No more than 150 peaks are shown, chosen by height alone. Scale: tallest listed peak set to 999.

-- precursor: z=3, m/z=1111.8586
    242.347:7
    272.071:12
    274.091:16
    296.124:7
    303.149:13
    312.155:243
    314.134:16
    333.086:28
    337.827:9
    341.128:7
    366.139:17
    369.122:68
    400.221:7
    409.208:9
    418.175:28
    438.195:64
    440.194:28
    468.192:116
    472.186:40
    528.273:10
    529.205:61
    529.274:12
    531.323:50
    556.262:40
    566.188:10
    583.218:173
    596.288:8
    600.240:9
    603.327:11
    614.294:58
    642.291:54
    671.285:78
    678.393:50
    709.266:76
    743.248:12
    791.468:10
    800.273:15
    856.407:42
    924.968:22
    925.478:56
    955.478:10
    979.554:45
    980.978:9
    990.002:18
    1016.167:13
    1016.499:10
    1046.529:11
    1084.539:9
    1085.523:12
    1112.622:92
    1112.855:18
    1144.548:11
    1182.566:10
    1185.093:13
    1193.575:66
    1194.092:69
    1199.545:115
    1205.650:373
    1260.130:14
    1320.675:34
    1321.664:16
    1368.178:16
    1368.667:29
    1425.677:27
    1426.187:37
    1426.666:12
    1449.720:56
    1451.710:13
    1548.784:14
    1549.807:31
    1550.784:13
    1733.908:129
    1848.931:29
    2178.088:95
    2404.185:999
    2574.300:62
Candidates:
1) C[Carbamidomethyl]QPVDC[Carbamidomethyl]GIPESIEN[Deamidated]GKVEDPESTLFGSVIR (confidence 90%)
Mods: carbamidomethylation on C1, carbamidomethylation on C6 and deamidation on N14
Backbone bonds with an ion: 14 of 29
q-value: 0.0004
Protein: Complement C1s subcomponent (C1S, P09871)
Residues: 354-383
Stretches of unproven order: C1-D5, G7-I8, P9-E10, S11-E13, G15-K16, P20-E21, S22-T23, G26-R30
Matched peaks: 272.07 [b2-NH3] | 296.12 [internal-PES-H2O] | 312.16 [internal-PVD] | 314.13 [internal-PES] | 333.09 [internal-DC[Carbamidomethyl]G] | 369.12 [b3-NH3] | 400.22 [internal-N[Deamidated]GKV] | 468.19 [b4-NH3] | 472.19 [internal-PVDC[Carbamidomethyl]] | 529.21 [internal-PVDC[Carbamidomethyl]G] | 531.32 [y5] | 556.26 [internal-PESIE] | 583.22 [b5-NH3] | 600.24 [b5] | 603.33 [y11^2] | 642.29 [internal-PVDC[Carbamidomethyl]GI] | 671.29 [internal-PESIEN[Deamidated]] | 678.39 [y6] | 743.25 [b6-NH3] | 791.47 [y7] | 800.27 [b7-NH3] | 924.97 [y17^2] | 979.55 [y9] | 980.98 [y18-NH3^2] | 1194.09 [y22-NH3^2] | 1205.65 [y11] | 1320.68 [y12] | 1449.72 [y13] | 1548.78 [y14] | 1733.91 [y16] | 1848.93 [y17] | 2178.09 [y20] | 2404.19 [y22] | 2574.30 [y24]

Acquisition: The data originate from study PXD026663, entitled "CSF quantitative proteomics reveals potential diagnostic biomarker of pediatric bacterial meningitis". Derived from Homo sapiens. Label-free proteomics of cerebrospinal fluid from children with bacterial meningitis, viral meningitis and non-infected hospital controls. The aim is to find proteins that distinguish bacterial meningitis from the other groups as diagnostic biomarkers. Recorded for this sample: material: cerebrospinal fluid. Digestion protease: trypsin. Acquisition was done on Q Exactive. Fragment peaks have been charge-reduced to 1+ wherever their charge could be determined.